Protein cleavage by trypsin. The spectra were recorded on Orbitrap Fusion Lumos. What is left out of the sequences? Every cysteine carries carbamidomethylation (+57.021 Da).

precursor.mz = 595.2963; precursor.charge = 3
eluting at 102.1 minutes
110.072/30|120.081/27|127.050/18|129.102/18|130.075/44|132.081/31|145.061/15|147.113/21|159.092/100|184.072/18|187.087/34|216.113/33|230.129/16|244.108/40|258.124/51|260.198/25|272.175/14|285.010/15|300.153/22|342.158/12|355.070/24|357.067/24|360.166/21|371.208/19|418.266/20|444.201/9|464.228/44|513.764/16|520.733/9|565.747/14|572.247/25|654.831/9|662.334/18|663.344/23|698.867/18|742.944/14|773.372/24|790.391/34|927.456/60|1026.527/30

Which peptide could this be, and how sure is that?
GSGWAWLVHQEDGTLK [very strong]

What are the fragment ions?
159.092 imm W | 927.456 y8 | 258.124 int(WA) | 464.228 y8++ | 244.108 int(GW) | 790.391 y7 | 216.113 int(GW-CO) | 110.072 imm H | 1026.527 y9 | 260.198 y2 | 773.372 y7-NH3 | 663.344 y11++ | 147.113 y1 | 418.266 y4 | 371.208 int(AWL) | 698.867 y12++ | 129.102 y1-H2O | 662.334 y6 | 127.050 b2-H2O | 184.072 b3-H2O | 230.129 int(WA-CO) | 513.764 y9++ | 145.061 b2 | 444.201 int(WAW) | 654.831 y11-NH3++

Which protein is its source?
Superoxide dismutase (CKM354_000288000, A0A9P3FA17, Cercospora kikuchii), residues 168 to 183; number of other genes with the same peptide: 1.

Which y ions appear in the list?
y1, y2, y4, y6, y7, y8, y9, y11 and y12.